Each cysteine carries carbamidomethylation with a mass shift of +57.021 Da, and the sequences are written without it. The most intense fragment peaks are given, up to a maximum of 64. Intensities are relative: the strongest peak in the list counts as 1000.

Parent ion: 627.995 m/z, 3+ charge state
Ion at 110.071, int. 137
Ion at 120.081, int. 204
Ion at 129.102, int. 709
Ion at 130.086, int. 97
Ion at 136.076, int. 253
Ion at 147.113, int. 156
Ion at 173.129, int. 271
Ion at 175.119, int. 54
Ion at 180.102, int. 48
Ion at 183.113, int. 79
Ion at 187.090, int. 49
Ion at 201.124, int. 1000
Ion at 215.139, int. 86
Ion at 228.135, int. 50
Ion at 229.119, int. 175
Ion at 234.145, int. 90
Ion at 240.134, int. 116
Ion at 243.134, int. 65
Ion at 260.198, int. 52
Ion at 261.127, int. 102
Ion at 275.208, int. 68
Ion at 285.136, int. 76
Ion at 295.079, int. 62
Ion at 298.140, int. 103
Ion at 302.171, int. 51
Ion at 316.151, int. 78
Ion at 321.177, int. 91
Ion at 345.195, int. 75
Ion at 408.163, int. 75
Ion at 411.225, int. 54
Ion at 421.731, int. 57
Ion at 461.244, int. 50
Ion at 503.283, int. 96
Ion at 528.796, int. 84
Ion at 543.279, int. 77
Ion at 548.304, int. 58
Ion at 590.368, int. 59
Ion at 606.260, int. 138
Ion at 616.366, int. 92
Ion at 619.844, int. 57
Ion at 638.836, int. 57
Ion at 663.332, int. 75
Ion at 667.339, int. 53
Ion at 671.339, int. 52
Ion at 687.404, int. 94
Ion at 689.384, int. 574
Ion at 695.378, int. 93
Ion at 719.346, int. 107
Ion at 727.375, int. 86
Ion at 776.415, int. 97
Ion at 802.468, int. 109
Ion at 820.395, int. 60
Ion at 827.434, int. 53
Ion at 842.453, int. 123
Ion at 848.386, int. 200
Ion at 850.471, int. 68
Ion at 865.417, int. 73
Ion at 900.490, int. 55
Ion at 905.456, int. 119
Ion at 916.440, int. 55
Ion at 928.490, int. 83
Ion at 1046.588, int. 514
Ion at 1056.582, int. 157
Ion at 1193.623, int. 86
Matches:
  DLSILM[Oxidation]M[Oxidation]PFIPETSKK [near certain]
Chemical formula: C84H140N18O26S2 | Measured neutral mass: 1880.963 Da | Residues the ladder does not order: D1-L2, L5-M7, P8-F9, P11-S14
Marked peaks: 120.081 -> imm F, 129.102 -> y1-H2O, 130.086 -> y1-NH3, 147.113 -> y1, 201.124 -> a2, 229.119 -> b2, 261.127 -> internal LM[Oxidation], 275.208 -> y2, 295.079 -> internal M[Oxidation]M[Oxidation], 298.140 -> b3-H2O, 316.151 -> b3, 345.195 -> y6^2, 408.163 -> internal LM[Oxidation]M[Oxidation], 411.225 -> b4-H2O, 461.244 -> internal SILM[Oxidation], 543.279 -> internal PETSK, 671.339 -> b6-H2O, 689.384 -> y6, 695.378 -> y12-CH4SO^2, 727.375 -> y12^2, 802.468 -> y7, 827.434 -> y14^2, 1046.588 -> y9

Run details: The origin of the sample is Borreliella burgdorferi. The sample: run type: fraction series; strain: B31-5A4; extract: total proteome, high pH reversed-phase fractionation; fraction: fraction 1.